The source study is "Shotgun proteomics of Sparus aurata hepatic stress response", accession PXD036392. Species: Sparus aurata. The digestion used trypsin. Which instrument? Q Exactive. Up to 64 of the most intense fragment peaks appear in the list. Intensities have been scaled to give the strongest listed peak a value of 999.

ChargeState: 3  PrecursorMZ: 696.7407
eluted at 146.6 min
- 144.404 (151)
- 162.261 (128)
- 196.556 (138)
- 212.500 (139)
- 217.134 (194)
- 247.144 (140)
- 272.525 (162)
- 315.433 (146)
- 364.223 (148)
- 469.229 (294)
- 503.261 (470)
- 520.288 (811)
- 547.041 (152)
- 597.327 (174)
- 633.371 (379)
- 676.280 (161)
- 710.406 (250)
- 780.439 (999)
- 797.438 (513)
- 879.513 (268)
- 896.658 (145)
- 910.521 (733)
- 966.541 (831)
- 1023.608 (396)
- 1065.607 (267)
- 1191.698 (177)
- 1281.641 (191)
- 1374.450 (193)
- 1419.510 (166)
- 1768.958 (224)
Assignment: TVLKPEEIIVSVFIPFTR
Certainty: 90%
Monoisotopic mass: 2087.2031 Da | Precursor mass error: -1.3 ppm | Intensity explained: 69% | Bond coverage: 8 of 17 | Source protein: Xanthine dehydrogenase/oxidase (LOC115577014, A0A671YSL1) | Measured neutral mass: 2087.200 Da | Order not shown by the fragments: T1-E7, P15-R18
Annotation: int(VF) at 247.144; int(PEEI) at 469.229; y4-NH3 at 503.261; y4 at 520.288; y5 at 633.371; y6 at 780.439; b7 at 797.438; y7 at 879.513; b8 at 910.521; y8 at 966.541; b9 at 1023.608; y9 at 1065.607; b11-H2O at 1191.698